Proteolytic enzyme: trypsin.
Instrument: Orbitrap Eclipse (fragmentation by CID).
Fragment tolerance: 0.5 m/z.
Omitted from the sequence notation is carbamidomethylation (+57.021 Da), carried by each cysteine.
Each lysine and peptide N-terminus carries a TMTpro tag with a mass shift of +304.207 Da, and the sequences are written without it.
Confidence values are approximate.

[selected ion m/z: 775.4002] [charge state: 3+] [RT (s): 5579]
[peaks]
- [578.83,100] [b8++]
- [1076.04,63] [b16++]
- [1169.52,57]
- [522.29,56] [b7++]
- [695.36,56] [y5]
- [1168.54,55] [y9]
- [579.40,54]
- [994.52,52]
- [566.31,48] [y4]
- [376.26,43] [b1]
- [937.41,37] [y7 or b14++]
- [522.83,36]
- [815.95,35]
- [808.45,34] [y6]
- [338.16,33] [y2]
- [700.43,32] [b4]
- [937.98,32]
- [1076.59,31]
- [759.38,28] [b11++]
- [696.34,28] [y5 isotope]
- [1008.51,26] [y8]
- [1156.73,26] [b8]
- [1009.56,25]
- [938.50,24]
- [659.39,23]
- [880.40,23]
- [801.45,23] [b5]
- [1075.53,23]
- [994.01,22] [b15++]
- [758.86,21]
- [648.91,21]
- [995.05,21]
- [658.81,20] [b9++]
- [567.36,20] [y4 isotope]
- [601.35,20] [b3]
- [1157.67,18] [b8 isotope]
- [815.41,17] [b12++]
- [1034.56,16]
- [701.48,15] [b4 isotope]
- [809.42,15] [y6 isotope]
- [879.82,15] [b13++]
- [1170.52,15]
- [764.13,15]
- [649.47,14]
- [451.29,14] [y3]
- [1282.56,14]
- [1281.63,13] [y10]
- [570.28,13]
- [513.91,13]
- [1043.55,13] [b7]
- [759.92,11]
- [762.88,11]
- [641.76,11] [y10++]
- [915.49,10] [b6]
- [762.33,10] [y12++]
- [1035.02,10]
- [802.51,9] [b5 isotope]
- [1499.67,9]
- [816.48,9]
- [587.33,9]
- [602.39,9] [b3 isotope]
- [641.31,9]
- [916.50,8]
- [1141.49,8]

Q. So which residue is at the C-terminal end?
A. Arginine [R].

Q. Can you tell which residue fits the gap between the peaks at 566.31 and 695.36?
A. The interval measures 129.05 and matches glutamate (E), residue mass 129.04.

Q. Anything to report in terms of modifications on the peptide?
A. No modification to report.

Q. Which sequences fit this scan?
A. APQVTNQLCAEIEDLYR, 0.99